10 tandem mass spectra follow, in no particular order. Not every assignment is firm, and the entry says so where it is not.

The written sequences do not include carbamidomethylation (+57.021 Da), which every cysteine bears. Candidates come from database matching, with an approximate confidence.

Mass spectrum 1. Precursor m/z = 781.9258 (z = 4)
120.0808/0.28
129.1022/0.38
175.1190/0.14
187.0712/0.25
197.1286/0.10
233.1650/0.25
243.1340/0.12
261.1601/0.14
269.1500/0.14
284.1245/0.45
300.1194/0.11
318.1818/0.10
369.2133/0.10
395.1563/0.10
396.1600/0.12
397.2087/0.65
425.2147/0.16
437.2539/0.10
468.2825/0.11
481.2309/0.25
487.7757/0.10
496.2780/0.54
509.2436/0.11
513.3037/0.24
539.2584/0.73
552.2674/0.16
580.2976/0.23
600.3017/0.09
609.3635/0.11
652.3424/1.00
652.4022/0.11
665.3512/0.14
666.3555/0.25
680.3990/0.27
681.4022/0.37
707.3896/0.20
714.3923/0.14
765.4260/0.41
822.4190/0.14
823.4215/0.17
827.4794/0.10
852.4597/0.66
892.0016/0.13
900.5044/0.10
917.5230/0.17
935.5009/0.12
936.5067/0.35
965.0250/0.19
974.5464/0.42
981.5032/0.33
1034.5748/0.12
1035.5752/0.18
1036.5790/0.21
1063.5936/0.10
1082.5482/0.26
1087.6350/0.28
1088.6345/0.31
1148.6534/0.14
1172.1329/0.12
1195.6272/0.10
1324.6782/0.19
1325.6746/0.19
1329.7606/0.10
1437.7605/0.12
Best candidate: LFGFKGGPLGLLENDKIELTESLINSYR via the M+1 peak
Confidence: 0.90
Other possibilities: -
Bonds covered: 18 of 27
What each peak is:
652.3424  y5
539.2584  y4
852.4597  y7
974.5464  b10
765.4260  y6
981.5032  y8
1088.6345  b11 13C
120.0808  imm F
1087.6350  b11
1082.5482  y9
233.1650  a2
707.3896  b7
1325.6746  y11 13C
965.0250  b18++
1324.6782  y11
917.5230  b9
425.2147  y3
261.1601  b2
175.1190  y1
892.0016  b17-NH3++
243.1340  int(LE)
1437.7605  y12
1195.6272  y10
900.5044  b17++
487.7757  b10++
1329.7606  b13
318.1818  b3

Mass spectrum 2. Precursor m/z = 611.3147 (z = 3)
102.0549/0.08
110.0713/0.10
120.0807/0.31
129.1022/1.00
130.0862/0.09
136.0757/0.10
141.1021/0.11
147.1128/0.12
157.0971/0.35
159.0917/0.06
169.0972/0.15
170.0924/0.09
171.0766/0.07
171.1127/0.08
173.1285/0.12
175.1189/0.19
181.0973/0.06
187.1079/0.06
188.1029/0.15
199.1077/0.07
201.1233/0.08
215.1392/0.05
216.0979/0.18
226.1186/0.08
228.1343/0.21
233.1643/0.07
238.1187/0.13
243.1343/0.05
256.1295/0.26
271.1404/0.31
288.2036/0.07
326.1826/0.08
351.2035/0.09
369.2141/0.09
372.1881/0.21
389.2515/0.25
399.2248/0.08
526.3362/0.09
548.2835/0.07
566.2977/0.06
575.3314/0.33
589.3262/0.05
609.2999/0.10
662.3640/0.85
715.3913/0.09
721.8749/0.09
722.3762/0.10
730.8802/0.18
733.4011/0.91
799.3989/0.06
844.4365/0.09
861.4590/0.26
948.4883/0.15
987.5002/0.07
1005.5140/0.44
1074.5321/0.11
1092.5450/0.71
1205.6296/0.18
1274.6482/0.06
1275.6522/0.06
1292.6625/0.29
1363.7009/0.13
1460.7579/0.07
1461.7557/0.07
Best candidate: (ac)-IN(deam)TPASLSGSQASWTLR
Confidence: 0.90
Other possibilities: -
Bonds covered: 14 of 16
What each peak is:
733.4011  y6
662.3640  y5
1092.5450  y10
1005.5140  y9
575.3314  y4
1292.6625  y12
256.1295  int(PAS)
861.4590  y7
389.2515  y3
175.1189  y1
730.8802  y14++
216.0979  int(SQ)
1205.6296  y11
188.1029  int(SQ-CO)
948.4883  y8
169.0972  int(PA)
1363.7009  y13
238.1187  int(PAS-H2O)
173.1285  int(SL-CO)
141.1021  int(PA-CO)
1074.5321  y10-H2O
722.3762  b7-H2O
721.8749  y14-H2O++
369.2141  int(PASL)
844.4365  y7-NH3
715.3913  y6-H2O
171.1127  int(TP-CO)
201.1233  int(SL)
1461.7557  y14 13C
987.5002  y9-H2O
199.1077  int(TP)
1460.7579  y14
288.2036  y2
1275.6522  y12-H2O 13C
181.0973  int(TP-H2O)
1274.6482  y12-H2O
159.0917  imm W
243.1343  a2
215.1392  int(TL)

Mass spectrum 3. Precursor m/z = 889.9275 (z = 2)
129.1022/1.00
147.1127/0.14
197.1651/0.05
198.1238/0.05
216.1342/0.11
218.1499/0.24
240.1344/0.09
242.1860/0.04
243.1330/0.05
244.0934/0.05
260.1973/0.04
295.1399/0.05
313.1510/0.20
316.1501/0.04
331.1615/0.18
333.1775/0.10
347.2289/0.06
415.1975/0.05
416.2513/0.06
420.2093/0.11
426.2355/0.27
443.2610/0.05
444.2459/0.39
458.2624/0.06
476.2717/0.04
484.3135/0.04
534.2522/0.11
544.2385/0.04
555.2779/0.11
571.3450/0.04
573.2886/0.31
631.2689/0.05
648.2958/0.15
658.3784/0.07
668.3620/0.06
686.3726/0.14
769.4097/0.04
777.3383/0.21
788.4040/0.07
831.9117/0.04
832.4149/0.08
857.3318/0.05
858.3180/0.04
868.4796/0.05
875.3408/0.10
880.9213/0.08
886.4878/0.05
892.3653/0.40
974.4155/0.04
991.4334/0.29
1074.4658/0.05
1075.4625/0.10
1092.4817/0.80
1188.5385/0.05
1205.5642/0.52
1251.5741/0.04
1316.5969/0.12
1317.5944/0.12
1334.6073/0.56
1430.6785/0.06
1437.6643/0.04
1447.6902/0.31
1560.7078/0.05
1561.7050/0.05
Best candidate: N(deam)SKLEITVDENNSDAK via the M+1 peak
Confidence: 0.99
Other possibilities: -
Bonds covered: 15 of 15
What each peak is:
129.1022  y1-H2O
1092.4817  y10
1334.6073  y12
1205.5642  y11
892.3653  y8
444.2459  b4
573.2886  b5
1447.6902  y13
991.4334  y9
426.2355  b4-H2O
218.1499  y2
777.3383  y7
313.1510  b3-H2O
331.1615  b3
648.2958  y6
147.1127  y1
686.3726  b6
1317.5944  y12-H2O 13C
1316.5969  y12-H2O
534.2522  y5
420.2093  y4
216.1342  int(SK)
555.2779  b5-H2O
875.3408  y8-NH3
1075.4625  y10-NH3
333.1775  y3
832.4149  y15++ 13C
880.9213  prec-NH3++
788.4040  y14++
658.3784  a6
416.2513  a4
1430.6785  y13-NH3
458.2624  int(SKLE)
668.3620  b6-H2O
631.2689  y6-NH3
1188.5385  y11-NH3
244.0934  int(EN)
1561.7050  b14 13C
1074.4658  y10-H2O
886.4878  b8
198.1238  int(SK-H2O)
868.4796  b8-H2O
1560.7078  b14
243.1330  int(LE)
242.1860  int(KL)
484.3135  int(KLEI)
769.4097  b7-H2O
974.4155  y9-NH3
831.9117  y15++
316.1501  y3-NH3

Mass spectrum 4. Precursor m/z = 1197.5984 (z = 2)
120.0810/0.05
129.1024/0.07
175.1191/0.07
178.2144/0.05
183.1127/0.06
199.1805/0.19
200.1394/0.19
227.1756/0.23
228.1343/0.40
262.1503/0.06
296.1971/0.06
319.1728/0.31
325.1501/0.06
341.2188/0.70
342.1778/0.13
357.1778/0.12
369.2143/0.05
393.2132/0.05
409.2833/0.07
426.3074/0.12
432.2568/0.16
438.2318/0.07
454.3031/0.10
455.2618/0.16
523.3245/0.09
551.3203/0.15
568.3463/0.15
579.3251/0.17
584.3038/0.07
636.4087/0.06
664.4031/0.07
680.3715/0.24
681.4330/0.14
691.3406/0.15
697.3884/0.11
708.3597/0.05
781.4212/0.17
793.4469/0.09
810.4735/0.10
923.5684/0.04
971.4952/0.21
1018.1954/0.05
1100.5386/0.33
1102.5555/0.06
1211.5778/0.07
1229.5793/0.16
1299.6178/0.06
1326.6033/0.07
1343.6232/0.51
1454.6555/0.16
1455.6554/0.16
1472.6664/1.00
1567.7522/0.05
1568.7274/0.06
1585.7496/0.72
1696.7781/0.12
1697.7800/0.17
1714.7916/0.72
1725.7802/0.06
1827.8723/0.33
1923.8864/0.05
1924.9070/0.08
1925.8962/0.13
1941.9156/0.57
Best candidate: unassigned

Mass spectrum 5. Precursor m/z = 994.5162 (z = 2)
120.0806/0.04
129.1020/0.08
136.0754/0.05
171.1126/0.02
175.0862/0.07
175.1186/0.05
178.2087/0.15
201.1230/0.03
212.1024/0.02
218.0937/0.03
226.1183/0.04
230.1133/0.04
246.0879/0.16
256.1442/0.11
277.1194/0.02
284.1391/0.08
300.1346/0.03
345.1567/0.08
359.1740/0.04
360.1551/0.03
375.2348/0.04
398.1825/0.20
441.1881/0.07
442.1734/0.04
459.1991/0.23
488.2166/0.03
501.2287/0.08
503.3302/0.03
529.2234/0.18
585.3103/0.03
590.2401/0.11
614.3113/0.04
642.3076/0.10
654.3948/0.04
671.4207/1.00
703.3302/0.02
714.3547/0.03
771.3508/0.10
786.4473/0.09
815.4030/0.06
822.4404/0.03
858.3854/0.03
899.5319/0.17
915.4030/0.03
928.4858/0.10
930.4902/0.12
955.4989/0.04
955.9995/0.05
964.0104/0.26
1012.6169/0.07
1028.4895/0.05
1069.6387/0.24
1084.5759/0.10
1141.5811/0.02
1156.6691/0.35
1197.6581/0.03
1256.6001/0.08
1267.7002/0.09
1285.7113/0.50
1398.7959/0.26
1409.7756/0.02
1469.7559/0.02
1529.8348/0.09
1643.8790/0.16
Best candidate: (ac)-W(ox)VN(deam)MIESGIIDPAKVTR
Confidence: 0.80
Other possibilities: (ac)-W(ox)VNMIESGIIDPAKVTR via the M+1 peak (prob. 0.05)
What each peak is for the leading candidate:
671.4207  y6
1285.7113  y12
1156.6691  y11
1398.7959  y13
1069.6387  y10
899.5319  y8
786.4473  y7
1529.8348  y14
1267.7002  y12-H2O
1012.6169  y9
175.1186  y1
654.3948  y6-NH3
375.2348  y3
201.1230  int(VT)
503.3302  y4
360.1551  int(N(deam)MI)
171.1126  int(GI)

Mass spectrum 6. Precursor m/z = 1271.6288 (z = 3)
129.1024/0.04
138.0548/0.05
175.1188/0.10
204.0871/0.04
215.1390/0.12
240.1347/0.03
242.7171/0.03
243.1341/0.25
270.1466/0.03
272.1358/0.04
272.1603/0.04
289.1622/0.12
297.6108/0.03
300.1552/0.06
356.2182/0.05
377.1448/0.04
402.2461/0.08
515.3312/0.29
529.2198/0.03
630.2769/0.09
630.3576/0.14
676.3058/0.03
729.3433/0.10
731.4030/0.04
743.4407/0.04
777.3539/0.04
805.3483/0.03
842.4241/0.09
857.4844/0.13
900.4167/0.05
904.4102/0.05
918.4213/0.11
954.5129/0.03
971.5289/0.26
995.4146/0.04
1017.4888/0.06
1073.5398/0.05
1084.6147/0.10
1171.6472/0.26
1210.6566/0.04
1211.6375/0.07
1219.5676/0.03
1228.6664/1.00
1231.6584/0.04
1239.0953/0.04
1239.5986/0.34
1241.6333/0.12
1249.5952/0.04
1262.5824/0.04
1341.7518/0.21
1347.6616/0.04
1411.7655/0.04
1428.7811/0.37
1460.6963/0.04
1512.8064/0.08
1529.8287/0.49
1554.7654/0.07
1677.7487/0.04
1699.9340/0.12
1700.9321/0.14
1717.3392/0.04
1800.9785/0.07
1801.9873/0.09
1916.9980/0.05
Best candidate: IELGEDNFVSKNNM(ox)STTDTGITSLGSLNNLDLINR via the M+1 peak
Confidence: 0.90
Other possibilities: -
Bonds covered: 21 of 34
What each peak is:
1228.6664  y11
1529.8287  y14
1428.7811  y13
515.3312  y4
1171.6472  y10
971.5289  y8
243.1341  b2
1341.7518  y12
1700.9321  y16 13C
630.3576  y5
857.4844  y7
289.1622  y2
215.1390  a2
1699.9340  y16
918.4213  b8
1084.6147  y9
175.1188  y1
1801.9873  y17 13C
402.2461  y3
1512.8064  y14-NH3
1211.6375  y11-NH3
1800.9785  y17
300.1552  int(ELG)
1017.4888  b9
900.4167  b8-H2O
356.2182  b3
1411.7655  y13-NH3
272.1603  int(TGI)
1677.7487  b15-NH3
743.4407  y6
1460.6963  b13
1210.6566  y11-H2O
272.1358  y2-NH3
377.1448  int(DNF)

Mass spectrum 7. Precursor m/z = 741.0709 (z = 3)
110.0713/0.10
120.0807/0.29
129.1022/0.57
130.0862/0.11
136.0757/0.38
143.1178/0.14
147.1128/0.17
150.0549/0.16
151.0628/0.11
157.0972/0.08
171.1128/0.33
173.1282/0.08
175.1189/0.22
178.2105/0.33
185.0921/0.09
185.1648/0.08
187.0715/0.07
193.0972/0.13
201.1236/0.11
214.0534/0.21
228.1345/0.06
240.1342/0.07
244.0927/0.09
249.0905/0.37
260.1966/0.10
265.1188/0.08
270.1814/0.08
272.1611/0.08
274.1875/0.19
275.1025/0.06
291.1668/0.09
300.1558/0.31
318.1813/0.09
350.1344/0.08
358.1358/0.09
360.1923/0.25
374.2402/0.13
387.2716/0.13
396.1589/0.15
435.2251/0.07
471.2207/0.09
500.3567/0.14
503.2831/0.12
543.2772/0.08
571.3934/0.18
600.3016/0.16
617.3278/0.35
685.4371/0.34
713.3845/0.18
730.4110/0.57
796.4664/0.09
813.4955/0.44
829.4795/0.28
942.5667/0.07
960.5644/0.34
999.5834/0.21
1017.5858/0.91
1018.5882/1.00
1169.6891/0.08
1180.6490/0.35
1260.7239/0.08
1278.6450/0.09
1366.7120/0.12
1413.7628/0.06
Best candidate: TM(ox)FLGLKEDGLGLVLNENLK via the M+1 peak
Confidence: 0.99
Other possibilities: -
Bonds covered: 13 of 19
What each peak is:
730.4110  y6
129.1022  y1-H2O
249.0905  b2
617.3278  y5
120.0807  imm F
829.4795  y7
999.5834  y9
713.3845  y6-NH3
147.1128  y1
600.3016  y5-NH3
396.1589  b3
374.2402  y3
503.2831  y4
130.0862  y1-NH3
260.1966  y2
1278.6450  b12
185.0921  b2-CH4SO
318.1813  int(FLG)
358.1358  int(NEN)
471.2207  int(LNEN)
270.1814  int(GLV)
1169.6891  y11
942.5667  y8
228.1345  int(GLG)
1413.7628  y13

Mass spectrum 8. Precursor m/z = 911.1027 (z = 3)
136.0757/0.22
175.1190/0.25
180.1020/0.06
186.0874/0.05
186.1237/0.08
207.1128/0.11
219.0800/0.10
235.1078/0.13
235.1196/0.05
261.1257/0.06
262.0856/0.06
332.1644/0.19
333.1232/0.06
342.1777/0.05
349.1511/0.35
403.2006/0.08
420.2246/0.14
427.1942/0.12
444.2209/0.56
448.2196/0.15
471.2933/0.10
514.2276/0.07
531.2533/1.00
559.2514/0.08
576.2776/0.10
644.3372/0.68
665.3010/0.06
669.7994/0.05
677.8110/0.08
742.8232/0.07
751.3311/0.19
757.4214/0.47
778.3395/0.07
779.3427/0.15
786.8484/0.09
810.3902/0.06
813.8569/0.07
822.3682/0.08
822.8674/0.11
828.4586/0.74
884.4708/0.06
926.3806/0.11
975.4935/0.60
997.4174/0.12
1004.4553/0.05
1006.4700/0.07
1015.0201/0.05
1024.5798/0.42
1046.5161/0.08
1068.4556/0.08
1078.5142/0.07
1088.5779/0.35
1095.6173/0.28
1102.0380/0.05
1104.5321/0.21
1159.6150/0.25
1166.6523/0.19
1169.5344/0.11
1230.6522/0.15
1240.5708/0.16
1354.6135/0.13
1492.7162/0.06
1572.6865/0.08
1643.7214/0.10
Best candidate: YANVQPHSGSQANM(ox)AAIM(ox)ALISPGDR
Confidence: 0.99
Other possibilities: -
Bonds covered: 18 of 25
What each peak is:
531.2533  y5
828.4586  y8
644.3372  y6
975.4935  y9
444.2209  y4
757.4214  y7
1024.5798  y10-CH4SO
349.1511  b3
1088.5779  y10
1095.6173  y11-CH4SO
175.1190  y1
1159.6150  y11
136.0757  imm Y
1166.6523  y12-CH4SO
332.1644  int(AIM(ox))
751.3311  b14++
1240.5708  b12
448.2196  b4
1230.6522  y12
420.2246  a4
1354.6135  b13
235.1078  b2
427.1942  y4-NH3
207.1128  a2
822.8674  b16++ 13C
1169.5344  b11
576.2776  b5
1643.7214  b16
219.0800  int(M(ox)A)
786.8484  b15++
559.2514  b5-NH3
677.8110  b13++
1046.5161  y21-CH4SO++
822.3682  b16++
403.2006  int(M(ox)AAI)
1572.6865  b15
1078.5142  y21++
514.2276  y5-NH3
813.8569  b16-NH3++
778.3395  b15-NH3++
333.1232  int(ANM(ox))
262.0856  int(NM(ox))
810.3902  b7
261.1257  int(IM(ox))
235.1196  int(PH)
186.0874  int(AN)
342.1777  int(NVQ)

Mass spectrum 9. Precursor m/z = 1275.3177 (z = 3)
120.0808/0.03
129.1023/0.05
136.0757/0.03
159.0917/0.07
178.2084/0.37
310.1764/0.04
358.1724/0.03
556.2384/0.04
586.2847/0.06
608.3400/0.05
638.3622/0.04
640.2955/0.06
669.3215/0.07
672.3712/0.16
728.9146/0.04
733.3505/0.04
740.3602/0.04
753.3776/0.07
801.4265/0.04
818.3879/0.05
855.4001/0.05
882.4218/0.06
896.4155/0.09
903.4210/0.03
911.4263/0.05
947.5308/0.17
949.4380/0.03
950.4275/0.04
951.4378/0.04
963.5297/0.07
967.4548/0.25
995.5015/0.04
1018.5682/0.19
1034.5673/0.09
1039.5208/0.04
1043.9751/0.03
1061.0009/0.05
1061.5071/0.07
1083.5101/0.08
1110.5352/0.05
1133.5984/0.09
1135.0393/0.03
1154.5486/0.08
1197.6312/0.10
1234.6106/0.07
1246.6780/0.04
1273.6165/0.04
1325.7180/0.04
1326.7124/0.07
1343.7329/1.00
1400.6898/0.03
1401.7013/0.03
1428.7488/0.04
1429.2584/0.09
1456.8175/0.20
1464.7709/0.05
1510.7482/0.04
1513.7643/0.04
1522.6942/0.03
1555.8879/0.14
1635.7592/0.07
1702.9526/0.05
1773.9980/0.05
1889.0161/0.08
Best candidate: DKNLDFYAPENTNLWIDAFVIPIDAPNKNLAYK via the M+1 peak
Confidence: 0.90
Other possibilities: -
Bonds covered: 20 of 32
What each peak is:
1343.7329  y12
967.4548  b8
1456.8175  y13
1018.5682  y9
947.5308  y8
672.3712  y12++
1555.8879  y14
896.4155  b7
1429.2584  y25++ 13C
1133.5984  y10
1889.0161  y17
1635.7592  b14
159.0917  imm W
1326.7124  y12-NH3
1061.5071  b18++ 13C
669.3215  int(PENTNL)
586.2847  b5
818.3879  b14++
129.1023  y1-H2O
608.3400  y5
911.4263  b15++
1702.9526  y15
1061.0009  b18++
1773.9980  y16
733.3505  b6
951.4378  b8-NH3 13C
1325.7180  y12-H2O
310.1764  y2
728.9146  y13++
638.3622  int(PNKNLA)
1246.6780  y11
950.4275  b8-NH3
556.2384  int(PENTN)
1428.7488  y25++
1522.6942  b13
136.0757  imm Y
120.0808  imm F
949.4380  b8-H2O
358.1724  b3

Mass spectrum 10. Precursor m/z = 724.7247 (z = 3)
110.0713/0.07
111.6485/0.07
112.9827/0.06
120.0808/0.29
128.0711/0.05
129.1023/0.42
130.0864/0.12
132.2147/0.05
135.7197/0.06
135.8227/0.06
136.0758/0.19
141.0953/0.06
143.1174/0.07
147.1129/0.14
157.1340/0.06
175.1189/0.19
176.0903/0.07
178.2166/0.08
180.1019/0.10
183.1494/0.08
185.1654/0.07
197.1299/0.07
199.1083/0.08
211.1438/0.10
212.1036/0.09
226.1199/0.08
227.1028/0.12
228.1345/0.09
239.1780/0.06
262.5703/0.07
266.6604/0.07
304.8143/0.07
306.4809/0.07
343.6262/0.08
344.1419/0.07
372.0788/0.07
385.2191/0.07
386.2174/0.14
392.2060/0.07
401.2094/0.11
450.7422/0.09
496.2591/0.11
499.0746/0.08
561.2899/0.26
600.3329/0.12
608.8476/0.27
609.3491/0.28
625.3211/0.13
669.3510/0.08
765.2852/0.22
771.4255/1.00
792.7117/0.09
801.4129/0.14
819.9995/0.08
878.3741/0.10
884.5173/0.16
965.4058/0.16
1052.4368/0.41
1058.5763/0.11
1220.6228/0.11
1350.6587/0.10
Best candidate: unidentified

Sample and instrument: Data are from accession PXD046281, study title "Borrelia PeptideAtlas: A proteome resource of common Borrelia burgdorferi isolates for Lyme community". Organism of origin: Borreliella burgdorferi. Proteome resource for common Borrelia burgdorferi isolates, built from total proteome, secretome and membrane proteome datasets of laboratory and infective isolates grown under different conditions. These runs cover B31 in stationary phase, surface-biotinylated membrane proteome of B31-5A4, and a high pH fractionated total proteome of B31-5A4.